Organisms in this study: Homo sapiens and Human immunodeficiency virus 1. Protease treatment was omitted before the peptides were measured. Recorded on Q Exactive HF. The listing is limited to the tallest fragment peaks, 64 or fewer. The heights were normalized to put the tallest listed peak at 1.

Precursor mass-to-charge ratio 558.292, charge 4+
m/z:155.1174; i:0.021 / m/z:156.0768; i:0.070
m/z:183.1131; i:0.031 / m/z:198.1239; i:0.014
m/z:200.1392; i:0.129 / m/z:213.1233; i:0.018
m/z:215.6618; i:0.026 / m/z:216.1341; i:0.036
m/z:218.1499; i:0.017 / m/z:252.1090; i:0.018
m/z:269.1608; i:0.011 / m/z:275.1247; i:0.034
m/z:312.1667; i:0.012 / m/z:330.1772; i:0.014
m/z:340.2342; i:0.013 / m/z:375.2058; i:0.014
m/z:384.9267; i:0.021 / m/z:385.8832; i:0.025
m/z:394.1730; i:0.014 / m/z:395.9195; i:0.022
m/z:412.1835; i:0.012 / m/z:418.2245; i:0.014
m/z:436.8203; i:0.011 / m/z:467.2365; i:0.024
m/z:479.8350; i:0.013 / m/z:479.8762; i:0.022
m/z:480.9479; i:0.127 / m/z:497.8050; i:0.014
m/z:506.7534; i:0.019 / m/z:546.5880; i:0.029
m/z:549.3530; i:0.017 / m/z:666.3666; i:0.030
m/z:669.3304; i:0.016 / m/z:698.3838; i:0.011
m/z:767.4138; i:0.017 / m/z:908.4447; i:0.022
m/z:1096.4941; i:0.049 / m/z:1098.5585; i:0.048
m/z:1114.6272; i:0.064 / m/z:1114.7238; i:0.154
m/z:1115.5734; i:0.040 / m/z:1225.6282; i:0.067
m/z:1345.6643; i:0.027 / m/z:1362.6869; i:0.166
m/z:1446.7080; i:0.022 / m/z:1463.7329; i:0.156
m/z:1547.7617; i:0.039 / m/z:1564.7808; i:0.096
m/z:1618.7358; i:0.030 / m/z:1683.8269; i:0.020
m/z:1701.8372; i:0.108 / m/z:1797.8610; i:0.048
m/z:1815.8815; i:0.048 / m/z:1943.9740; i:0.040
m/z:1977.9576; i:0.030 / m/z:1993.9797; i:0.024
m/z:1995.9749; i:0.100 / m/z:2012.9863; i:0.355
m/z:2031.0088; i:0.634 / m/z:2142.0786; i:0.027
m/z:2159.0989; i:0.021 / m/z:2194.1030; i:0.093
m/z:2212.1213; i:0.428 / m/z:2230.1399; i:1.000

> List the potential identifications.
AKSKNHTTHNQSRKWHRN
Certainty: 99%

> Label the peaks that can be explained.
- precursor, 2230.1399
- y16, 2031.0088
- y16-H2O, 2012.9863
- y10, 1362.6869
- y11, 1463.7329
- b2, 200.1392
- y13, 1701.8372
- y12, 1564.7808
- y9, 1225.6282
- y14-H2O, 1797.8610
- y14, 1815.8815
- y15, 1943.9740
- precursor++, 1115.5734
- y12-NH3, 1547.7617
- internal KS, 216.1341
- b2-NH3, 183.1131
- b6, 666.3666
- y17-NH3, 2142.0786
- y10-NH3, 1345.6643
- internal SKNH, 467.2365
- y11-NH3, 1446.7080
- y14++, 908.4447
- y17, 2159.0989
- y13-H2O, 1683.8269
- internal NH, 252.1090
- b7, 767.4138
- b7-H2O++, 375.2058
- internal SKN, 330.1772
- internal KS-H2O, 198.1239
- internal SKN-H2O, 312.1667
- b3-H2O, 269.1608

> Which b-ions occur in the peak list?
b2, b6 and b7.

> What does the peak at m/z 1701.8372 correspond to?
What appears at m/z 1701.8372 is y13, namely the last 13 residues (HTTHNQSRKWHRN), charge 1+.

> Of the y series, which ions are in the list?
y9, y10, y11, y12, y13, y14, y15, y16 and y17.

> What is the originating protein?
Large ribosomal subunit protein eL29 (RPL29, P47914, Homo sapiens), residues 2 to 19.